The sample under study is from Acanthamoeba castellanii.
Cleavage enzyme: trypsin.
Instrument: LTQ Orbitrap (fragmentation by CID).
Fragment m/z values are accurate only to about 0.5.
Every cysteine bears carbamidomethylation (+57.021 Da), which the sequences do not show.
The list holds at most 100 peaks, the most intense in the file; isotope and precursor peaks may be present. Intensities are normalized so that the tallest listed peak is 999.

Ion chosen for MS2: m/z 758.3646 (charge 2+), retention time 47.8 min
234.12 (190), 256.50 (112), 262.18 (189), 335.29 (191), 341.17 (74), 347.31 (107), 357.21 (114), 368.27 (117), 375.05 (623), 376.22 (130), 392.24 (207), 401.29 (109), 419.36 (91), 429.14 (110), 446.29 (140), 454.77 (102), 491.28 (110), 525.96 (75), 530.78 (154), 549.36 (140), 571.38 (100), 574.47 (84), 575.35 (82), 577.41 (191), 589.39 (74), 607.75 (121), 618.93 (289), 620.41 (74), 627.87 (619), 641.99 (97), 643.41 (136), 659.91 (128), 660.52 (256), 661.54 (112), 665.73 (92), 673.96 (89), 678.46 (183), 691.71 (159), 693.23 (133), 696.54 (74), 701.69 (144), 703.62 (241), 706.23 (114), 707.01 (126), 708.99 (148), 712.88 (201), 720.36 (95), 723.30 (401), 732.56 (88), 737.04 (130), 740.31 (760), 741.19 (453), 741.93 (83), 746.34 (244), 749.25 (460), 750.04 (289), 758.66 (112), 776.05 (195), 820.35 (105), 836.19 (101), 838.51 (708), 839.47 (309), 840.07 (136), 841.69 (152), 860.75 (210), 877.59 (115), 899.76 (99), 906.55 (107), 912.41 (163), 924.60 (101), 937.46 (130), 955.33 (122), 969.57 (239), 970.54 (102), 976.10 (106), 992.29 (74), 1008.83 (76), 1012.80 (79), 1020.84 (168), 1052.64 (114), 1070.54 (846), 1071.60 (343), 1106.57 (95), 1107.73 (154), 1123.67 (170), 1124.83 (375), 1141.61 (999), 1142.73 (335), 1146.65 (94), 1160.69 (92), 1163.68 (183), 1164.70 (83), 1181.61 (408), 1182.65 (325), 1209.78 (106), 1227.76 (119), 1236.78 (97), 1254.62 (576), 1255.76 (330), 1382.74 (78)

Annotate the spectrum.
- y3 +STK, 335.29
- y4 +G, 392.24
- y5 +V, 491.28
- y7 +MT, 723.30
- y8 +D, 838.51
- y9 +M, 969.57
- y10 +T, 1070.54
- y11 +A, 1141.61
- y11^2, 571.38
- y12 +I, 1254.62
- y12^2, 627.87
- b2 +NF, 262.18
- b4 +IA, 446.29
- b6 +TM, 678.46
- b8 +DM, 924.60
- b11 +TVG, 1181.61
- b3-H2O, 357.21
- b10-H2O, 1106.57
- b11-H2O, 1163.68
- a2, 234.12
- a3, 347.31
- prec-H2O^2, 749.25
- y8 isotope, 839.47
- y9 isotope, 970.54
- y10 isotope, 1071.60
- y11 isotope, 1142.73
- b11-H2O isotope, 1164.70
- b11 isotope, 1182.65
- y12 isotope, 1255.76

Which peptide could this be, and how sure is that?
NFIATMDMTVGSTK - high

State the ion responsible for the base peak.
Assignment for m/z 1141.61: y11, i.e. the last 11 residues (ATMDMTVGSTK), charge 1+.

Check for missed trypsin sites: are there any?
None present.

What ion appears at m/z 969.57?
The ion at m/z 969.57 is y9, corresponding to the last 9 residues (MDMTVGSTK), charge 1+.